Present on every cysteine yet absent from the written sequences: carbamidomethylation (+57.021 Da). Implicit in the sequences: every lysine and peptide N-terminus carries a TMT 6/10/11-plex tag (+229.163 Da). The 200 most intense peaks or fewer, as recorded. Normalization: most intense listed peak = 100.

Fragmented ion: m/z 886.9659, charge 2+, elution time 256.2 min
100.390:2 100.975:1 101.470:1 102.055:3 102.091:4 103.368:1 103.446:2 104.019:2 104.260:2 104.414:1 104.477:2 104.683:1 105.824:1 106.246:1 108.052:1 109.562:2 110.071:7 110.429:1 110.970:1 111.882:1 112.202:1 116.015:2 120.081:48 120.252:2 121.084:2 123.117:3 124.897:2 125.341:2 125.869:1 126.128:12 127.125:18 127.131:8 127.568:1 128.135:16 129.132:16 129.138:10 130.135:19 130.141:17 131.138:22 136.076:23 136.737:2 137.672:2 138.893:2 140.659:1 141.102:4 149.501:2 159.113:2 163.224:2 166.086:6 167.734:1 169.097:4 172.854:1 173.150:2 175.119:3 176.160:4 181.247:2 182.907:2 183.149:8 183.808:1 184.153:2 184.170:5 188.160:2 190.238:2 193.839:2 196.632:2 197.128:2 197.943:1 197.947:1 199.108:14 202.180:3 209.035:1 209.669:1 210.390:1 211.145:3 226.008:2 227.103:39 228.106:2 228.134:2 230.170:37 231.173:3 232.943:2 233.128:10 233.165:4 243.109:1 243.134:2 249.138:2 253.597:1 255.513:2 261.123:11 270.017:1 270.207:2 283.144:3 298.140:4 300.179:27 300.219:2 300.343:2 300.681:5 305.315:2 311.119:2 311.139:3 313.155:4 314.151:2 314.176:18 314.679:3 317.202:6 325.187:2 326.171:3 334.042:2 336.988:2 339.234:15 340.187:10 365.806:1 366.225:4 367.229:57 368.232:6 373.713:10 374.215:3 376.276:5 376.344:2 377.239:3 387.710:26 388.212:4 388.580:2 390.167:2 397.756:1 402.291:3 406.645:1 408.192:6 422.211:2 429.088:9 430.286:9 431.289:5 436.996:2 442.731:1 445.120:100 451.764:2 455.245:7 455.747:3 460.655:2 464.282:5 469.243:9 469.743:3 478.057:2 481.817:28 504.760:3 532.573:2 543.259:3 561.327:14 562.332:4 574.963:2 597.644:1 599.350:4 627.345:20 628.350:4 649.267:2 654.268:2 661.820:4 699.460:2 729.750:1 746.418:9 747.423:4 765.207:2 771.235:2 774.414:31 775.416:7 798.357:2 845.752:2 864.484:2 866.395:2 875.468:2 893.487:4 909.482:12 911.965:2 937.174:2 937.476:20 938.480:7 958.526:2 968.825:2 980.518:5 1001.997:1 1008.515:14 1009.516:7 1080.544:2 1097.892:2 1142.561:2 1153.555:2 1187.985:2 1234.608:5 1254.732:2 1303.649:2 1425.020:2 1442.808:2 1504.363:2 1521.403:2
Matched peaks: immonium E (102.055), immonium H (110.071), immonium F (120.081), immonium F iso1 (121.084), reporter ion (126.128), reporter ion (127.125), reporter ion (127.131), reporter ion (128.135), reporter ion (129.132), reporter ion (129.138), reporter ion (130.135), reporter ion (130.141), reporter ion (131.138), immonium Y (136.076), y1 (166.086), tag ion (230.170), tag ion iso1 (231.173), int. APE (298.140), y2 (313.155), a1 (339.234), int. PEL (340.187), b1 (367.229), b1 iso1 (368.232), int. PYF (408.192), b2 (464.282), b6^2+ (504.760), a3 (599.350), b3 (627.345), b3 iso1 (628.350), a4 (746.418), a4 iso1 (747.423), b4 (774.414), b4 iso1 (775.416), a5 (909.482), b5 (937.476), b5 iso1 (938.480), a6 (980.518), b6 (1008.515), b6 iso1 (1009.516), b8 (1234.608)
Rank 1: HPYFYAPELLFF
Est. probability: 99%
Formula: C89[13C]4H122N15[15N]O19
Theoretical neutral mass: 1771.9177 Da
Precursor error: -0.2 ppm
Intensity explained: 46%
Cleavages seen: 9 of 11
Species: Homo sapiens
Measured neutral mass: 1771.917 Da
Termini: one end was not made by the enzyme
Residues the ladder does not order: P7-E8

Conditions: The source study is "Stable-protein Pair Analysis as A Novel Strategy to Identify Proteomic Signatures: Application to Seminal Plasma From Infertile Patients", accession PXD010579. Taxonomy: Homo sapiens. The sample: material: seminal plasma. Proteins were cut into peptides with trypsin. Spectra from LTQ Orbitrap Velos, fragmentation method HCD.